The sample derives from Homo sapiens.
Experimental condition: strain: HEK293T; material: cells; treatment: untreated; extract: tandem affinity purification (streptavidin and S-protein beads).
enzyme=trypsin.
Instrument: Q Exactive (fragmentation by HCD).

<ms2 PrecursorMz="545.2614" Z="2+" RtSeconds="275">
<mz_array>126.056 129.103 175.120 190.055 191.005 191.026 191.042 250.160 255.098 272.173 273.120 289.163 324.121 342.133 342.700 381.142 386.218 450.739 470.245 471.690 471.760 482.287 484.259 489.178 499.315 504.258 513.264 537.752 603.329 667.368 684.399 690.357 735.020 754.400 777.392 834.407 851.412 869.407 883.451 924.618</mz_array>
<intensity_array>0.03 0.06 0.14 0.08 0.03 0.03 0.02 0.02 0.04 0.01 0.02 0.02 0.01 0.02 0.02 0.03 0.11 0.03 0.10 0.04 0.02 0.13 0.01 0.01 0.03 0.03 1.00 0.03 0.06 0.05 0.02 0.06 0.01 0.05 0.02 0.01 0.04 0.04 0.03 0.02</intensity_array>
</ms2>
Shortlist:
1. [+42.0106]-M[+15.9949]ESGQPARR [99%]
Modifications: acetylation on the N-terminus and oxidation on M1 | Precursor error: +4.5 ppm | Cleavages seen: 5 of 8 | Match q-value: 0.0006 | Stretches of unproven order: G4-Q5, P6-R8
Ions assigned:
mz,ion
175.120,y1
190.055,b1
250.160,y4^2
255.098,b2-CH4SO
273.120,internal-SGQ
342.133,b3-CH4SO
342.700,y6^2
386.218,y7^2
450.739,y8^2
482.287,y4-NH3
499.315,y4
513.264,precursor-CH4SO^2
667.368,y6-NH3
684.399,y6
754.400,y7-NH3
851.412,b8-CH4SO
883.451,y8-NH3